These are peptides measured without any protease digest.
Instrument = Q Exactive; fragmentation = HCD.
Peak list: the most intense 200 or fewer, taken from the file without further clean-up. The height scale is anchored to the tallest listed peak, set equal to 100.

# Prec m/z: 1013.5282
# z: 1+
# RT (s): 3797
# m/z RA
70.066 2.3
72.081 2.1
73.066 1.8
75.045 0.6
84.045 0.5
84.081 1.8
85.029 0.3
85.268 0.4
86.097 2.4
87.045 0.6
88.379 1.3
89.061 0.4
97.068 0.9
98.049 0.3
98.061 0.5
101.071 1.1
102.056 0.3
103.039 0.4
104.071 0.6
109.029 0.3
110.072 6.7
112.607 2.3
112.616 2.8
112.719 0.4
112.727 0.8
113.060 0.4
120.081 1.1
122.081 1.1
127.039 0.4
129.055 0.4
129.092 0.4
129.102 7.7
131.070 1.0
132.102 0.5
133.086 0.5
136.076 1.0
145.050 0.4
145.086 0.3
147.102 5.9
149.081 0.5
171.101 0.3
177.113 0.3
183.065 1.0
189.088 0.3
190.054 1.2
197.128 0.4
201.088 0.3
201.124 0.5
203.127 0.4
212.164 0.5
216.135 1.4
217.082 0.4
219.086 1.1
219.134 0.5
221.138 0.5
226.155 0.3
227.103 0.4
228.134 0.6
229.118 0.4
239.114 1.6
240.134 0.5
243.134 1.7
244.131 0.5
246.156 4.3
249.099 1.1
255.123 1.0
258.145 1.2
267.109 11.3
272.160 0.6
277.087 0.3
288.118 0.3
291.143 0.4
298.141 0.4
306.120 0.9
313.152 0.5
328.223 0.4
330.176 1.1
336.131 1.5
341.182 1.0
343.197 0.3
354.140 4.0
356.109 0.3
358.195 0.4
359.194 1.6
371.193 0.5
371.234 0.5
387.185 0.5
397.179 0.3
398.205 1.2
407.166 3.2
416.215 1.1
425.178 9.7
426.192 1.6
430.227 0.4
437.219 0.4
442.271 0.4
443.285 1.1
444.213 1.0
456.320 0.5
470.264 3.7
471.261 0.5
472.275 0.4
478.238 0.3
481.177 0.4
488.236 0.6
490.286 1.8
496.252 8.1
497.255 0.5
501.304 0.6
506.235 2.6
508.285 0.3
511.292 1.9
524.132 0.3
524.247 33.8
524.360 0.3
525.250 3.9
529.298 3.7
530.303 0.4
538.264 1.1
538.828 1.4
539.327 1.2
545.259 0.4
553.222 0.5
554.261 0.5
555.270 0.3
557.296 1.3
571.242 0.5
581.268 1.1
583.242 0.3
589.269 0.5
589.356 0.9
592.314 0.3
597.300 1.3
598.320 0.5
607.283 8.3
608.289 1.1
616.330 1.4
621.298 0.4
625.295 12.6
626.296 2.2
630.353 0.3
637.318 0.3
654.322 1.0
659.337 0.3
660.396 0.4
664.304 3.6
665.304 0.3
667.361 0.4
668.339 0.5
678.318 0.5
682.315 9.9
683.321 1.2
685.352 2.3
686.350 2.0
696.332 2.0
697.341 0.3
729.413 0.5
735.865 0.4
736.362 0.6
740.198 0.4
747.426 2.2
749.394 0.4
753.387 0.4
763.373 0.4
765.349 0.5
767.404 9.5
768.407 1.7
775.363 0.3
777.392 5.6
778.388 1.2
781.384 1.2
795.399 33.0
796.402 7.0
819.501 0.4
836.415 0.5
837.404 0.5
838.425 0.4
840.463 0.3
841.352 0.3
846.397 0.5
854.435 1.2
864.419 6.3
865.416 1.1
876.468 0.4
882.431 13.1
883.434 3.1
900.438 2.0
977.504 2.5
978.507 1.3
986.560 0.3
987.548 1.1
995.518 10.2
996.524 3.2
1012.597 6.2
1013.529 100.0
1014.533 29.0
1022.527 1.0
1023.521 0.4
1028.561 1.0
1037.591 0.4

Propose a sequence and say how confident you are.
HESAVTGLSL (0.99)

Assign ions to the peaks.
132.10 -> y1; 219.13 -> y2; 490.29 -> y5; 589.36 -> y6; 660.40 -> y7; 747.43 -> y8; 876.47 -> y9; 267.11 -> b2; 354.14 -> b3; 425.18 -> b4; 524.25 -> b5; 625.30 -> b6; 682.32 -> b7; 795.40 -> b8; 882.43 -> b9; 201.12 -> y2-H2O; 472.28 -> y5-H2O; 729.41 -> y8-H2O; 506.24 -> b5-H2O; 607.28 -> b6-H2O; 664.30 -> b7-H2O; 777.39 -> b8-H2O; 864.42 -> b9-H2O; 239.11 -> a2; 496.25 -> a5; 597.30 -> a6; 654.32 -> a7; 767.40 -> a8; 854.44 -> a9; 995.52 -> parent-H2O; 1013.53 -> parent; 189.09 -> int(ES-CO); 217.08 -> int(ES); 240.13 -> int(SAV-H2O); 258.15 -> int(SAV); 272.16 -> int(AVT); 288.12 -> int(ESA); 359.19 -> int(SAVT); 387.19 -> int(ESAV); 72.08 -> immonium V; 84.05 -> immonium E-H2O; 86.10 -> immonium L/I; 102.06 -> immonium E; 110.07 -> immonium H; 497.26 -> a5+i; 525.25 -> b5+i; 608.29 -> b6-H2O+i; 626.30 -> b6+i; 665.30 -> b7-H2O+i; 683.32 -> b7+i; 768.41 -> a8+i; 778.39 -> b8-H2O+i; 796.40 -> b8+i; 865.42 -> b9-H2O+i; 883.43 -> b9+i; 996.52 -> parent-H2O+i; 1014.53 -> parent+i

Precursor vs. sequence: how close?
The expected m/z is 1013.5262, making the error +2.0 ppm.

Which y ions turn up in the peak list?
y1, y2, y5, y6, y7, y8 and y9.

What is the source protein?
Pre-mRNA-processing factor 19 (PRPF19, Q9UMS4), residues 305 to 314.

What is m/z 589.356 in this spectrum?
The peak at m/z 589.356 comes from y6, that is, the last 6 residues (VTGLSL), charge 1+.